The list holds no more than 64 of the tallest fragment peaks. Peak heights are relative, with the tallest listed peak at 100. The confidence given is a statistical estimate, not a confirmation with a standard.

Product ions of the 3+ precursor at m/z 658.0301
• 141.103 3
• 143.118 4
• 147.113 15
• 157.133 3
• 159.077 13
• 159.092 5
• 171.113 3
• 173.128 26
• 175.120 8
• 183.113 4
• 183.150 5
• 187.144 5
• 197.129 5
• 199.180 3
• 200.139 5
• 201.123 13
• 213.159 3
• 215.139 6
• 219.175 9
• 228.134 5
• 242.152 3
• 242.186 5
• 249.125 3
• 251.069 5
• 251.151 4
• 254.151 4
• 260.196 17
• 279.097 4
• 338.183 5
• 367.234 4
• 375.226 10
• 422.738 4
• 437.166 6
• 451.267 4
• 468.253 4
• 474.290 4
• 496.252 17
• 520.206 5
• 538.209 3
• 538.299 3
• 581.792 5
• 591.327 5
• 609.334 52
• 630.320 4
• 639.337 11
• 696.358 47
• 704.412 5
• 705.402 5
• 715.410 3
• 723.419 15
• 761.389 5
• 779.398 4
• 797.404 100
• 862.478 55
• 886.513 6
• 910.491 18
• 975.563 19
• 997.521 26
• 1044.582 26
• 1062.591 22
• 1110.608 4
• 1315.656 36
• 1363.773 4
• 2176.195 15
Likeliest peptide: SASLHLPK[+27.9949]LSITGTYDLK
Match probability: 0.90
Theoretical neutral mass: 1971.0677 Da | Measured neutral mass: 1971.068 Da
Identified fragments: 147.113 -> y1, 159.077 -> b2, 173.128 -> int SL-CO, 183.113 -> int SL-H2O, 187.144 -> int IT-CO, 197.129 -> int IT-H2O, 201.123 -> int SL, 215.139 -> int IT, 242.186 -> y2-H2O, 251.151 -> int LH, 254.151 -> int PK[+27.9949], 260.196 -> y2, 279.097 -> int YD, 338.183 -> int SLH, 367.234 -> int LPK[+27.9949], 375.226 -> y3, 422.738 -> b8-H2O++, 437.166 -> int GTYD, 451.267 -> int SLHL, 496.252 -> b5, 591.327 -> b6-H2O, 609.334 -> b6, 639.337 -> y5, 696.358 -> y6, 779.398 -> y7-H2O, 797.404 -> y7, 862.478 -> b8, 910.491 -> y8, 975.563 -> b9, 997.521 -> y9, 1044.582 -> b10-H2O, 1062.591 -> b10, 1110.608 -> y10

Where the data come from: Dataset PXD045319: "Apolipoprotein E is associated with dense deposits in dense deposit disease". Sample species: Homo sapiens. The sample: material: laser-microdissected glomeruli (FFPE kidney biopsy); clinical group: C3 glomerulonephritis. Digestion: trypsin.